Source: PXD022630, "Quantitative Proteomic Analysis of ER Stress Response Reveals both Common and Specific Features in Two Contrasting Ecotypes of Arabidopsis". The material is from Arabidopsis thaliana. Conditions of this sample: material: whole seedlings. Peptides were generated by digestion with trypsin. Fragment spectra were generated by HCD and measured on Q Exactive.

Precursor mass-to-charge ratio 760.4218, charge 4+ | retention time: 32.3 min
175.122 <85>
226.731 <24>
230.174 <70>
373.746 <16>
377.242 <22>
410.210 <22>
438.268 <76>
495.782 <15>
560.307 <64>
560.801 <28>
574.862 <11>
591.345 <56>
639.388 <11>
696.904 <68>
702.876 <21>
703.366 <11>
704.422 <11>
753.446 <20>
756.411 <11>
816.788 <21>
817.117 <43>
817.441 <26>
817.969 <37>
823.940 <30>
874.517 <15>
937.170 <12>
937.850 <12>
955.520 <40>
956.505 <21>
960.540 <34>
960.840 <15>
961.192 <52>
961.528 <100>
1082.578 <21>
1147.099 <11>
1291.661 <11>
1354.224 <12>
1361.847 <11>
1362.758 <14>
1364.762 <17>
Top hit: (tmt)-FVDISK(tmt)EDLELGDEDEVK(tmt)DR (confidence 0.99)
Mods: a TMT 6/10/11-plex tag on the N-terminus, a TMT 6/10/11-plex tag on K6 and a TMT 6/10/11-plex tag on K18 | Formula: C124[13C]12H219N28[15N]3O46 | Error: +17.0 ppm | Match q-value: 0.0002 | Measured neutral mass: 3037.658 Da | Residues the ladder does not order: V2-D3, S5-K6, G12-D13, V17-D19
What each peak is:
  175.12 y_1+
  230.17 cleaved tag
  373.75 y_4++
  377.24 b_1+
  438.27 y_5++
  495.78 y_6++
  560.31 y_7++
  560.80 y_7++ M+1
  574.86 b_6++
  591.35 b_3+
  639.39 b_7++
  696.90 b_8++
  702.88 y_10++
  703.37 y_10++ M+1
  704.42 b_4+
  753.45 b_9++
  816.79 y_17+++
  817.12 y_17+++ M+1
  817.44 y_17+++ M+2
  817.97 b_10++
  823.94 y_12++
  874.52 b_11++
  955.52 b_19+++
  960.54 b_13++
  1082.58 b_15++
  1147.10 b_16++
  1291.66 y_9+